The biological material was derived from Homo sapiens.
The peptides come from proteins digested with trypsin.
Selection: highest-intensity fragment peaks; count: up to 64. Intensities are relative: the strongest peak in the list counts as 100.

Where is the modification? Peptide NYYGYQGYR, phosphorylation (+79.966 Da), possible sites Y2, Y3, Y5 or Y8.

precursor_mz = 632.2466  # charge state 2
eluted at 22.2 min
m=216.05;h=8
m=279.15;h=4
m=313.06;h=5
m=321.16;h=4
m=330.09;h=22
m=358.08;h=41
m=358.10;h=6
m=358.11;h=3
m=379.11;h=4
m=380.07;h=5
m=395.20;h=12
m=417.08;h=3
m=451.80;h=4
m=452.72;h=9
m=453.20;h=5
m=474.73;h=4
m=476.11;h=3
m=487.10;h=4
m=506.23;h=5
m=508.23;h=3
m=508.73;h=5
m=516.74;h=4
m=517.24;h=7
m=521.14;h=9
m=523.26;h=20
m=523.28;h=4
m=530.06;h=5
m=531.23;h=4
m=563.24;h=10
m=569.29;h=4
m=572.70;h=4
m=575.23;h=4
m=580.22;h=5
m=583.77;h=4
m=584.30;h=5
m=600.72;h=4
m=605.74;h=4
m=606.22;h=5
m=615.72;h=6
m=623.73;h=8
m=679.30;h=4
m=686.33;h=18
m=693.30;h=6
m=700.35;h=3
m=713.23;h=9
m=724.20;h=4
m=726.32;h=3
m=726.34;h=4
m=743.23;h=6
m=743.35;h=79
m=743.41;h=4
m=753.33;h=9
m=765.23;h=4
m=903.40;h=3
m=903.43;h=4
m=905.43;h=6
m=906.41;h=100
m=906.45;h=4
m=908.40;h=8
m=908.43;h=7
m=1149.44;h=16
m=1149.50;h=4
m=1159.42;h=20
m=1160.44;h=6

The peptide is NY(+79.97)YGYQGYR, with the modification on Y2. There is a fit between b2 at 358.08 and y7 at 906.41 and Y2, and none between b2 at 358.08 and y7 at 906.41 and Y3. For b2 at 358.08, y6 at 743.35 and y7 at 906.41, Y2 gives a match and placement on Y5 gives none. b2 at 358.08, y6 at 743.35 and y7 at 906.41 can be matched with the modification on Y2, but not with it on Y8.

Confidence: 99%
Fragment ions:
321.16 → y2-NH3
330.09 → a2
358.08 → b2
395.20 → y3
506.23 → y4-NH3
521.14 → b3
523.26 → y4
575.23 → y8++
623.73 → precursor-NH3++
686.33 → y5
724.20 → b5-NH3
726.32 → y6-NH3
743.35 → y6
906.41 → y7
1149.44 → y8